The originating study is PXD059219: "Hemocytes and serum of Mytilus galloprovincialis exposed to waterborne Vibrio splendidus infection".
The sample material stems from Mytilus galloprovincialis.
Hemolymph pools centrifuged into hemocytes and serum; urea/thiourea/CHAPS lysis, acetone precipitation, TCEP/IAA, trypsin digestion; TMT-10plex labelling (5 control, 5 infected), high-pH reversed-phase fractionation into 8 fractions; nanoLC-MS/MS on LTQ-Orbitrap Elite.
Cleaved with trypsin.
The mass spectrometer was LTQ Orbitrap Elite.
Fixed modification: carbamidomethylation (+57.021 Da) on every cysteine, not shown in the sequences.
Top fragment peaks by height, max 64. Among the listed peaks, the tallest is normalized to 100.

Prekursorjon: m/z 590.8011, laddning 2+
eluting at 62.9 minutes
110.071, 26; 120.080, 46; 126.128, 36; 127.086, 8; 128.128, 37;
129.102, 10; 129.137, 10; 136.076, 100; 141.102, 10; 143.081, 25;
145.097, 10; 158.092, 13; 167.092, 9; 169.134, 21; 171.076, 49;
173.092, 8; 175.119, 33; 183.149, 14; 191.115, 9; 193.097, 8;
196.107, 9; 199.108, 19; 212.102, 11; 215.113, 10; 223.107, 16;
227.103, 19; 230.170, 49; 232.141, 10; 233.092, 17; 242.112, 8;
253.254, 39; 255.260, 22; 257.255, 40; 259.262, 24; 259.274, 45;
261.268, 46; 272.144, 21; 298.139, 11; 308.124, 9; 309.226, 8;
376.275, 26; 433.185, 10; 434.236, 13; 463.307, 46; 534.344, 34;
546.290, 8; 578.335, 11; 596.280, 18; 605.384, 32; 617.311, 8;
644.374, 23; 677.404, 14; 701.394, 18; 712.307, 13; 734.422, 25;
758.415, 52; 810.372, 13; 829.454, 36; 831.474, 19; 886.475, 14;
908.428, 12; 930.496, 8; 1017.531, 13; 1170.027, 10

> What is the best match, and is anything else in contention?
{"YSTAGGPLSTAR": "99%"}

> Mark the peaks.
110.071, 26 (?); 120.080, 46 (?); 126.128, 36 (?); 127.086, 8 (?); 128.128, 37 (?);
129.102, 10 (?); 129.137, 10 (?); 136.076, 100 (imm Y); 141.102, 10 (?); 143.081, 25 (?);
145.097, 10 (?); 158.092, 13 (y1-NH3); 167.092, 9 (?); 169.134, 21 (?); 171.076, 49 (?);
173.092, 8 (?); 175.119, 33 (y1); 183.149, 14 (?); 191.115, 9 (?); 193.097, 8 (?);
196.107, 9 (?); 199.108, 19 (?); 212.102, 11 (internal GGP); 215.113, 10 (?); 223.107, 16 (a2);
227.103, 19 (?); 230.170, 49 (?); 232.141, 10 (?); 233.092, 17 (b2-H2O); 242.112, 8 (?);
253.254, 39 (?); 255.260, 22 (?); 257.255, 40 (?); 259.262, 24 (?); 259.274, 45 (?);
261.268, 46 (?); 272.144, 21 (?); 298.139, 11 (?); 308.124, 9 (?); 309.226, 8 (?);
376.275, 26 (?); 433.185, 10 (?); 434.236, 13 (y4); 463.307, 46 (?); 534.344, 34 (?);
546.290, 8 (?); 578.335, 11 (?); 596.280, 18 (?); 605.384, 32 (?); 617.311, 8 (?);
644.374, 23 (y6); 677.404, 14 (?); 701.394, 18 (y7); 712.307, 13 (?); 734.422, 25 (?);
758.415, 52 (y8); 810.372, 13 (?); 829.454, 36 (y9); 831.474, 19 (?); 886.475, 14 (?);
908.428, 12 (?); 930.496, 8 (y10); 1017.531, 13 (y11); 1170.027, 10 (?)

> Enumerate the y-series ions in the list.
y1, y4, y6, y7, y8, y9, y10 and y11.

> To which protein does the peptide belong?
Uncharacterized protein (AM593_03136, A0A3L5TVG6), residues 79 to 90 (shared; other genes: 1).

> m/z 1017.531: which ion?
m/z 1017.531 is assigned as y11, that is, the last 11 residues (STAGGPLSTAR), charge 1+.